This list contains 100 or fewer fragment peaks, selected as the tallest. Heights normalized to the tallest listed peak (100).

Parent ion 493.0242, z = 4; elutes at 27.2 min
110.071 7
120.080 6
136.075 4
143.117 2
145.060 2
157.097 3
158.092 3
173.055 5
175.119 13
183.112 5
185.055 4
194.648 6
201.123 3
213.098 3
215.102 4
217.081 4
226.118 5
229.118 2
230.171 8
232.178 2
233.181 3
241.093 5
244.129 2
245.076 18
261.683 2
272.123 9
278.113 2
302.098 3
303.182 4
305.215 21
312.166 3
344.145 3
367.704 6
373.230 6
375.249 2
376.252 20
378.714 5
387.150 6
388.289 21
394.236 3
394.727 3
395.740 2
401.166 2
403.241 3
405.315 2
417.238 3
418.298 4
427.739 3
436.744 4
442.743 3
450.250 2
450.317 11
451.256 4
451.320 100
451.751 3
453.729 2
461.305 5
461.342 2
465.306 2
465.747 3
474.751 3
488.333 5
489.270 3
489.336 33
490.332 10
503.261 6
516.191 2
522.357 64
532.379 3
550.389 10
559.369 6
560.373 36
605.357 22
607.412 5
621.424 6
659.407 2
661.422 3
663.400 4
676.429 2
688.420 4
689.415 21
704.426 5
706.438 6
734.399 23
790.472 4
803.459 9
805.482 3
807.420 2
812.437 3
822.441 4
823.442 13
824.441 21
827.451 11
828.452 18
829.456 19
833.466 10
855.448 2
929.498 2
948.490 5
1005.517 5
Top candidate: K[+304.2071]GDEVDGVDEVAK[+304.2071]
P(correct): 0.95
Mods: a TMTpro tag on K1 and a TMTpro tag on K13 | Monoisotopic mass: 1968.0661 Da | Error: +0.8 ppm | Intensity explained: 39% | Backbone bonds with an ion: 9 of 12 | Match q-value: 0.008 | Protein: Poly [ADP-ribose] polymerase 1 (PARP1, P09874) | Taxon: Homo sapiens | Residues the ladder does not order: K1-G2, V8-E10
Annotated peaks:
261.683  y2²⁺
272.123  int(VDG)
302.098  int(GDE)
303.182  b3²⁺
305.215  cleaved tag
344.145  int(DEV)
367.704  b4²⁺
387.150  int(DGVD)
401.166  int(GDEV)
405.315  a1
417.238  b5²⁺
451.320  y1
465.747  b6-H2O²⁺
474.751  b6²⁺
490.332  b2
503.261  b7²⁺
522.357  y2
605.357  b3
621.424  y3
734.399  b4
833.466  b5
948.490  b6
1005.517  b7

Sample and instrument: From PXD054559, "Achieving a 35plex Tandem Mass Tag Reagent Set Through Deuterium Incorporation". The sample comes from Homo sapiens. Cell lysis in 8 M urea/EPPS, reduction (TCEP), alkylation (iodoacetamide), chloroform-methanol precipitation, Lys-C/trypsin digestion, TMTpro/TMTproD labelling with bridge channel, pooling, Sep-Pak desalting; Orbitrap Exploris 480 / Eclipse LC-MS/MS. Conditions of this sample: material: cells. The enzyme used for digestion was trypsin. Spectra were acquired by HCD fragmentation.